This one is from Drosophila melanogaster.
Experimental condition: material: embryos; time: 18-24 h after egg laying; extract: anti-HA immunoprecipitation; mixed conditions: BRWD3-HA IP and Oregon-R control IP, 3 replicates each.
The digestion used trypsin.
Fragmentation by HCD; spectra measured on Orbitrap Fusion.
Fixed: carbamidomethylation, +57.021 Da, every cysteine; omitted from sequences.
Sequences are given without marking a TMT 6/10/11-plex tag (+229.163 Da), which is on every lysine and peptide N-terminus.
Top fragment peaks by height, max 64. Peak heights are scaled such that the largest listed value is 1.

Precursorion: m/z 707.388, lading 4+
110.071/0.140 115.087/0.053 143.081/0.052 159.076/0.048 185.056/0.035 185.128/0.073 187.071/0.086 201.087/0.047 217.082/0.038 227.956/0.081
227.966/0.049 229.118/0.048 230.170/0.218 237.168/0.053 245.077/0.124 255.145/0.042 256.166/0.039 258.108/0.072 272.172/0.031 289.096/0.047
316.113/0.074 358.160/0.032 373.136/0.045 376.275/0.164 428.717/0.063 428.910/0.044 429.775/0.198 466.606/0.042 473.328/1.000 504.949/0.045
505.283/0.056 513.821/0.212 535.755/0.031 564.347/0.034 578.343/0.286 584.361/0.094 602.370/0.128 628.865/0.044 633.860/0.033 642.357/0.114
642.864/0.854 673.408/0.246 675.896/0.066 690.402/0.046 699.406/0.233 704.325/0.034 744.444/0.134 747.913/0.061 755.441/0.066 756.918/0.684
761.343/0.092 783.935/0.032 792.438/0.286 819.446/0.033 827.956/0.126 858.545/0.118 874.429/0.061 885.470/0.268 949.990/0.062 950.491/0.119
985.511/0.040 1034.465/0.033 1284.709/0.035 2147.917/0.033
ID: KAAEPAEELDAADEALAAEPK
Estimated probability: 0.99
Mods: only the fixed ones
Monoisotopic mass: 2825.5267 Da
Matched intensity: 83%
Backbone bonds with an ion: 16 of 20
Protein match: Elongation factor 1-gamma (eEF1gamma, Q9NJH0)
Organism: Drosophila melanogaster
Neutral mass: 2825.523 Da
Peak identities: 115.087 internal AA-CO | 143.081 internal AA | 159.076 internal DA-CO | 185.128 internal AL | 187.071 internal DA | 201.087 internal AE | 217.082 internal DE-CO | 229.118 internal LD | 230.170 cleaved tag | 237.168 y_2++ | 245.077 internal DE | 256.166 internal ALA | 258.108 internal DAA | 316.113 internal ADE | 358.160 internal ELD | 373.136 internal DAAD | 376.275 y_1 | 429.775 b_4++ | 473.328 y_2 | 513.821 b_6++ | 578.343 b_7++ | 584.361 y_3-H2O | 602.370 y_3 | 633.860 b_8-H2O++ | 642.864 b_8++ | 673.408 y_4 | 690.402 b_9-H2O++ | 699.406 b_9++ | 744.444 y_5 | 747.913 b_10-H2O++ | 756.918 b_10++ | 792.438 b_11++ | 819.446 b_12-NH3++ | 827.956 b_12++ | 858.545 b_4 | 885.470 b_13++ | 949.990 b_14++ | 950.491 b_14++ isotope | 985.511 b_15++ | 1284.709 b_8